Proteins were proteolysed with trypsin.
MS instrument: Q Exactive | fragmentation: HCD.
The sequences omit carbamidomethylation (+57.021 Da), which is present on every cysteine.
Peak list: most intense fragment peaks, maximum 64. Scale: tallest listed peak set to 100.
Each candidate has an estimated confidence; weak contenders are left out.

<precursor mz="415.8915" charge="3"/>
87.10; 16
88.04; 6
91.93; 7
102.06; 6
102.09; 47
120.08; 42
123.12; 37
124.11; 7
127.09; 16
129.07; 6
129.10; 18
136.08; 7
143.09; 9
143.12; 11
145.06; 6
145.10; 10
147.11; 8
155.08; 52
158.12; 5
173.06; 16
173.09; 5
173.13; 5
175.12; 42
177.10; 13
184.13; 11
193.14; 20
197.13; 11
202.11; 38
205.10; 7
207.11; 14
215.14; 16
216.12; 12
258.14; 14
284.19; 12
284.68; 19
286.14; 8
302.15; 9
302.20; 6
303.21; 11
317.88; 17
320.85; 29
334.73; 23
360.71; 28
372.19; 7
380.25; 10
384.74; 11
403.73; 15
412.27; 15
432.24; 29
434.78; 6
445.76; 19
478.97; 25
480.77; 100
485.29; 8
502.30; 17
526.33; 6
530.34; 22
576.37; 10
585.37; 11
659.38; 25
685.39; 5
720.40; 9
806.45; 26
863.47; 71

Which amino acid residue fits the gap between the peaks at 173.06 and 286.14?
Spacing 113.08 -> leucine or isoleucine (L/I), residue mass 113.08.

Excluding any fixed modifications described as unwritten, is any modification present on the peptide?
No reportable modification.

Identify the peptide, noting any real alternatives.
{"DGIPGFENLKR": "confident, 99%"}

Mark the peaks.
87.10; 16 [?]
88.04; 6 [a1]
91.93; 7 [?]
102.06; 6 [imm(E)]
102.09; 47 [?]
120.08; 42 [imm(F)]
123.12; 37 [?]
124.11; 7 [?]
127.09; 16 [?]
129.07; 6 [?]
129.10; 18 [?]
136.08; 7 [?]
143.09; 9 [?]
143.12; 11 [?]
145.06; 6 [a2]
145.10; 10 [?]
147.11; 8 [?]
155.08; 52 [?]
158.12; 5 [?]
173.06; 16 [b2]
173.09; 5 [?]
173.13; 5 [?]
175.12; 42 [y1]
177.10; 13 [?]
184.13; 11 [?]
193.14; 20 [?]
197.13; 11 [?]
202.11; 38 [?]
205.10; 7 [?]
207.11; 14 [?]
215.14; 16 [?]
216.12; 12 [?]
258.14; 14 [a3]
284.19; 12 [?]
284.68; 19 [?]
286.14; 8 [b3]
302.15; 9 [internal PGF]
302.20; 6 [?]
303.21; 11 [y2]
317.88; 17 [?]
320.85; 29 [y8 3+]
334.73; 23 [?]
360.71; 28 [?]
372.19; 7 [?]
380.25; 10 [?]
384.74; 11 [?]
403.73; 15 [y6 2+]
412.27; 15 [?]
432.24; 29 [y7 2+]
434.78; 6 [?]
445.76; 19 [?]
478.97; 25 [?]
480.77; 100 [y8 2+]
485.29; 8 [?]
502.30; 17 [?]
526.33; 6 [?]
530.34; 22 [y4]
576.37; 10 [?]
585.37; 11 [?]
659.38; 25 [y5]
685.39; 5 [?]
720.40; 9 [?]
806.45; 26 [y6]
863.47; 71 [y7]